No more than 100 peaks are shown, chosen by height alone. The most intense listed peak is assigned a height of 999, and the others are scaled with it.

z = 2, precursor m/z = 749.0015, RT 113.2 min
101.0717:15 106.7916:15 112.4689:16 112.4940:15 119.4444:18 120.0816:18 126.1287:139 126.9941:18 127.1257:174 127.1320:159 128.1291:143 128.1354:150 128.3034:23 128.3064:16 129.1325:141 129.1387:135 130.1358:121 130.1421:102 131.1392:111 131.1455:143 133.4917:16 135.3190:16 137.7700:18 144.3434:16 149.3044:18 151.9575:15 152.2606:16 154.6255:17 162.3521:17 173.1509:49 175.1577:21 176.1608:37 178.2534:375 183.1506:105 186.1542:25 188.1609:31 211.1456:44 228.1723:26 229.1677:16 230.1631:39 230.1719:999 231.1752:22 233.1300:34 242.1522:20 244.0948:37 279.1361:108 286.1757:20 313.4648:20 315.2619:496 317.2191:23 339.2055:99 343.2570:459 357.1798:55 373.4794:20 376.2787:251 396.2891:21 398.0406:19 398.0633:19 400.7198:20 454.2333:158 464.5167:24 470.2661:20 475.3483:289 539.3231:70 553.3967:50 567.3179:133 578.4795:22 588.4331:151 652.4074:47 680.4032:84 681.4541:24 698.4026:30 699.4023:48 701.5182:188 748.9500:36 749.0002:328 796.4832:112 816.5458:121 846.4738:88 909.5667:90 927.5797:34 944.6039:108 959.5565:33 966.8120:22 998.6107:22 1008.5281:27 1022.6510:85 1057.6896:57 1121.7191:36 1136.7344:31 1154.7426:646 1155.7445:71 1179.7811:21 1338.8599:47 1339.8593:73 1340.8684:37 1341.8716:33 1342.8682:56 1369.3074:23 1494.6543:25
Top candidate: (+229.16)-IPLQDLIVK(+229.16)
Match probability: 0.99
Modifications: a TMT 6/10/11-plex tag on the N-terminus and a TMT 6/10/11-plex tag on K9 | Molecular formula: C65[13C]8H127N13[15N]2O17 | Matched intensity: 78% | Cleavages seen: 8 of 8 | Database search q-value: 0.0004 | Protein: Iron-sulfur cluster binding protein (Dhaf_3260, B8G1M6) | Protein's organism: Desulfitobacterium hafniense
Matched peaks:
101.0717 → imm(Q)
126.1287 → tag reporter
127.1257 → tag reporter
127.1320 → tag reporter
128.1291 → tag reporter
128.1354 → tag reporter
129.1325 → tag reporter
129.1387 → tag reporter
130.1358 → tag reporter
130.1421 → tag reporter
131.1392 → tag reporter
131.1455 → tag reporter
183.1506 → int(PL-CO)
211.1456 → int(PL)
230.1719 → tag ion
231.1752 → tag ion 13C
242.1522 → int(LQ)
244.0948 → int(QD)
315.2619 → a1
339.2055 → int(PLQ)
343.2570 → b1
357.1798 → int(LQD)
376.2787 → y1
454.2333 → int(PLQD)
470.2661 → int(LQDL)
475.3483 → y2
553.3967 → b3
567.3179 → int(PLQDL)
588.4331 → y3
680.4032 → int(PLQDLI)
681.4541 → b4
701.5182 → y4
749.0002 → precursor 2+
796.4832 → b5
816.5458 → y5
909.5667 → b6
927.5797 → y6-NH3
944.6039 → y6
1022.6510 → b7
1057.6896 → y7
1121.7191 → b8
1136.7344 → y8-H2O
1154.7426 → y8
1155.7445 → y8 13C

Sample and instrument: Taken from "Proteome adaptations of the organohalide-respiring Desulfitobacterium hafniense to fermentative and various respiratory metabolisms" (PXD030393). The sample material stems from Desulfitobacterium hafniense DCB-2. Sample details: strain: DCB-2; material: cells; extract: OFF-Gel peptide fraction; fraction: 04. Protease used: trypsin. Mass spectrometer: Orbitrap Fusion Lumos. Fragmentation method: HCD.